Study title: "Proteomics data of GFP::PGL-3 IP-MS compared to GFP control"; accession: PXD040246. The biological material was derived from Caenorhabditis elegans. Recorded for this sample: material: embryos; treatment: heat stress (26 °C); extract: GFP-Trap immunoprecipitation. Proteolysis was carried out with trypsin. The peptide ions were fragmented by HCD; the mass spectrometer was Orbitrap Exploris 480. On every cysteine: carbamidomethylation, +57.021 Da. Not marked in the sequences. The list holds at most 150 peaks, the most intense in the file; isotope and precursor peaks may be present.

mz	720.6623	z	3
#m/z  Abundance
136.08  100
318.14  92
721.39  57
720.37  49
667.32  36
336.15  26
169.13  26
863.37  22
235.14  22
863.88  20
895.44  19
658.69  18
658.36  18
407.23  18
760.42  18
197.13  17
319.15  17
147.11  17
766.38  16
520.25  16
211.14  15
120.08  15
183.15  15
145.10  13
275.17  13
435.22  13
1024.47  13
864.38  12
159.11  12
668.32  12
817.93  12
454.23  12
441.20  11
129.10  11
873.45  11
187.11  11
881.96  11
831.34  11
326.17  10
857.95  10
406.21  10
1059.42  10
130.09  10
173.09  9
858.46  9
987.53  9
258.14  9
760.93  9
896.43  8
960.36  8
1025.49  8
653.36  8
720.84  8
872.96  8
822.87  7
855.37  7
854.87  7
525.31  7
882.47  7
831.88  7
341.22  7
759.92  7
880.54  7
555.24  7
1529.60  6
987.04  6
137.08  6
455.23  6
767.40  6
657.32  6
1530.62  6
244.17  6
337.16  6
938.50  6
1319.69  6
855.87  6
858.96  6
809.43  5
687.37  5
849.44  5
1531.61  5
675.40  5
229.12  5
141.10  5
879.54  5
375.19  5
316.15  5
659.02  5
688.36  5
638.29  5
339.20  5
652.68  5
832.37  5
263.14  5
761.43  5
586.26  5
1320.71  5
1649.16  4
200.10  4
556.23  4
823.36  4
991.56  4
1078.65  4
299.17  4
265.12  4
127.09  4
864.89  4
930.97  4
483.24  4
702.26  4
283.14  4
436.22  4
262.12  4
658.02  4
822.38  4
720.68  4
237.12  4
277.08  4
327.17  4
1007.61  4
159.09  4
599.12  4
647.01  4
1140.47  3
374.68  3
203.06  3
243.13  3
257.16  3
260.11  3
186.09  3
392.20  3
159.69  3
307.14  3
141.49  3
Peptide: ATYVPVEDNM(+15.99)EEVFNMQK [near certain]
Chemical formula: C93H142N22O33S2
Calculated mass: 2158.9551 Da
Mass error: +4.6 ppm
Cleavages seen: 13 of 17
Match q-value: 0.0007
Source protein: ATP-dependent RNA helicase glh-2 (glh-2, Q966L9)
Position in protein: 505-522
Protein's organism: Caenorhabditis elegans
Annotated peaks:
y1 147.11
y2 275.17
y3 406.21
y4 520.25
y5 667.32
y6 766.38
y7 895.44
y8 1024.47
y9(2+) 586.26
y12 1529.60
y14(2+) 863.37
b2 173.09
b3 336.15
b4 435.22
y1-H2O 129.10
y1-NH3 130.09
y2-H2O 257.16
y2-NH3 258.14
y6-NH3(2+) 375.19
y14-NH3(2+) 854.87
b3-H2O 318.14
a2 145.10
a4 407.23
VP-CO internal 169.13
VP internal 197.13
VE internal 229.12
YV-CO internal 235.14
TY-CO internal 237.12
MQ internal 260.11
FN internal 262.12
YV internal 263.14
TY internal 265.12
M(+15.99)E internal 277.08
PVE internal 326.17
PVED internal 441.20
PVEDN internal 555.24
immonium F 120.08
immonium Y 136.08
immonium Y 13C 137.08
b3-H2O 13C 319.15
PVE internal 13C 327.17
b3 13C 337.16
b4 13C 436.22
y5 13C 668.32
y14-NH3(2+) 13C 855.37
y14-NH3(2+) 13C2 855.87
y8 13C 1025.49
y12 13C 1530.62
y12 13C2 1531.61